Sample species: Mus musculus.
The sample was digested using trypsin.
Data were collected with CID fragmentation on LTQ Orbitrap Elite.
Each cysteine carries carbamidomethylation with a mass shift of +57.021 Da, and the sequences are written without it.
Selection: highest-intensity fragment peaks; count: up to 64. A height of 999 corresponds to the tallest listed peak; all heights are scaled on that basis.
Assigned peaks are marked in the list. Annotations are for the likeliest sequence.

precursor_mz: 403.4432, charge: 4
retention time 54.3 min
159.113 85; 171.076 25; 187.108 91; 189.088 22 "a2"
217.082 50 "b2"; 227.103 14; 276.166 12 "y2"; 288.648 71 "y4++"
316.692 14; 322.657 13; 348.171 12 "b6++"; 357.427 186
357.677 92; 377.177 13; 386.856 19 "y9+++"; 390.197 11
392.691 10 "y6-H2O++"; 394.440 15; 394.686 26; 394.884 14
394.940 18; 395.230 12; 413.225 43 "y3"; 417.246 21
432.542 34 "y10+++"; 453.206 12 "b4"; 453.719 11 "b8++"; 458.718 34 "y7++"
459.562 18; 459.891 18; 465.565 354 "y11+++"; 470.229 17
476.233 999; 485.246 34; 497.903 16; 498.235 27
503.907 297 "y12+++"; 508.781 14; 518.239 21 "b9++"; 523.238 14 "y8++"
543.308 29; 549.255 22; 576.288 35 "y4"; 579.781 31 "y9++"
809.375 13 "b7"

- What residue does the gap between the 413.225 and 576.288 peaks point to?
  The spacing comes out at 163.063. That corresponds to tyrosine (Y), residue mass 163.063.

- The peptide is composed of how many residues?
  13 residues in total.

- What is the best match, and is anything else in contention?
  TDVHLENPEYHTR
Match probability: 0.99

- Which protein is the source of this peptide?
  GTPase-activating Rap/Ran-GAP domain-like protein 3 (Garnl3, Q3V0G7), residues 108 to 120.

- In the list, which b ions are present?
  b2, b4, b6, b7, b8 and b9.

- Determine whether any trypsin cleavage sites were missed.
  No missed sites.

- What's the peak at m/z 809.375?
  The m/z 809.375 peak is b7, meaning the first 7 residues (TDVHLEN), charge 1+.